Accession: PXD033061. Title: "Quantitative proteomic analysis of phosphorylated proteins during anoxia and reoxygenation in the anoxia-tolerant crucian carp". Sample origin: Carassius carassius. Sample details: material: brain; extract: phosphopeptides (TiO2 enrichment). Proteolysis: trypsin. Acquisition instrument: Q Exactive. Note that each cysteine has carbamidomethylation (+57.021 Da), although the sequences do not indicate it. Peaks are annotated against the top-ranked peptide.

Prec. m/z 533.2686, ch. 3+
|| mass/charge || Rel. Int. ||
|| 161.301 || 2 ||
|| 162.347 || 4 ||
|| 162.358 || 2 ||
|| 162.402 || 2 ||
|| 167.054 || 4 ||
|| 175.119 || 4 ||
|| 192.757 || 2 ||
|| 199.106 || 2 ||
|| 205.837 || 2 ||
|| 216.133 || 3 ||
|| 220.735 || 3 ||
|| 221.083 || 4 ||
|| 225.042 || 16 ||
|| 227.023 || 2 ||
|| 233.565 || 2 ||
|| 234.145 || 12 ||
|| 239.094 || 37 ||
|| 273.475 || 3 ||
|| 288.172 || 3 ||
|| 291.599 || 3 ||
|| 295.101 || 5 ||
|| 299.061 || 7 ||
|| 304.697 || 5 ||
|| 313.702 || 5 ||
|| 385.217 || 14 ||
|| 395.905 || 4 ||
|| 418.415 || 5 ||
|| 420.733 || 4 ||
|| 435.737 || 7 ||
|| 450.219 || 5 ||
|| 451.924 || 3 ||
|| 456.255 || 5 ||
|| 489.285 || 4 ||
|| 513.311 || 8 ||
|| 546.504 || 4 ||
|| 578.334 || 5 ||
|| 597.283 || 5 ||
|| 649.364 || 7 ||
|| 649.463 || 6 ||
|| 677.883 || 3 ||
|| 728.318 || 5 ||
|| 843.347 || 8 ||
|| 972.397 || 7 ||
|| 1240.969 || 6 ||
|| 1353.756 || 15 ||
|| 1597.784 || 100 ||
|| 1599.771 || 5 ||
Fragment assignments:
mz,ion
234.145,y2
450.219,y4
597.283,y5
728.318,y6
843.347,y7
972.397,y8
385.217,b3
513.311,b4
313.702,b5²⁺
435.737,b7²⁺
216.133,y2-H2O
304.697,b5-H2O²⁺
1597.784,precursor
Candidate: RLDKLEDMFSESK, probability 99%
Modifications: none
Explained intensity: 50%
Backbone bonds with an ion: 8 of 12
Residues the ladder does not order: R1-D3, S10-E11, S12-K13